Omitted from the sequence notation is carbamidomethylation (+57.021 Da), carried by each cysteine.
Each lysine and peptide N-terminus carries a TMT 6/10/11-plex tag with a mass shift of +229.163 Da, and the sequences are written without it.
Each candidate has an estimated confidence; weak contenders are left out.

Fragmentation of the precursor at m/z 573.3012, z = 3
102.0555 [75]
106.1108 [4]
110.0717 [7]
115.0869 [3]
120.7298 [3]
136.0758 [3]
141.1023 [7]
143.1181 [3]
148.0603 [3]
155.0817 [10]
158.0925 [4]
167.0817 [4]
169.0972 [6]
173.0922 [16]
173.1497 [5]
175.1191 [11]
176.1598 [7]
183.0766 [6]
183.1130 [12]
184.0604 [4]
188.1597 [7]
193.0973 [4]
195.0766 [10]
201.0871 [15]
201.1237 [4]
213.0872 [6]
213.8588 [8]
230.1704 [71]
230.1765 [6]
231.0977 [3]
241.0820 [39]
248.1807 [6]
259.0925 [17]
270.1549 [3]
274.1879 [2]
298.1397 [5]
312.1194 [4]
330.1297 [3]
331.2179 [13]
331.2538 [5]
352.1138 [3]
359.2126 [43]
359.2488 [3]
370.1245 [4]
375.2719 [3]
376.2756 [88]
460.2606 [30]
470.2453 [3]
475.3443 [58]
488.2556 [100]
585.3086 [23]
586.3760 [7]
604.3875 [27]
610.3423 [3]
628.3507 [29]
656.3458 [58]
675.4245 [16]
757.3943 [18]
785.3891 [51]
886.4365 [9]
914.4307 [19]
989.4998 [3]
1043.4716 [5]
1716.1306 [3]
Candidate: EEPAEEEAEVK
Estimated confidence: secure
Chemical formula: C68[13C]8H122N14[15N]2O28; Calculated mass: 1716.8824 Da; Residues the ladder does not order: none
Interpreted peaks: 376.2756 (y1), 475.3443 (y2), 604.3875 (y3), 675.4245 (y4), 359.2126 (b1), 488.2556 (b2), 585.3086 (b3), 656.3458 (b4), 785.3891 (b5), 914.4307 (b6), 1043.4716 (b7), 359.2488 (y1-NH3), 586.3760 (y3-H2O), 470.2453 (b2-H2O), 331.2179 (a1), 460.2606 (a2), 628.3507 (a4), 757.3943 (a5), 886.4365 (a6), 141.1023 (PA-CO internal), 169.0972 (PA internal), 173.0922 (AE-CO internal), 183.0766 (AE-H2O internal), 201.0871 (AE internal), 231.0977 (EE-CO internal), 241.0820 (EE-H2O internal), 259.0925 (EE internal), 298.1397 (EPA internal), 312.1194 (AEE-H2O internal), 330.1297 (AEE internal), 102.0555 (E immonium), 230.1704 (tag ion)

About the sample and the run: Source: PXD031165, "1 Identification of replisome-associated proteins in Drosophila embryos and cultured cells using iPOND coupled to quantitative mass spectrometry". Sample source (organism): Drosophila melanogaster. The peptides result from digestion with trypsin. For these spectra the fragmentation method was HCD.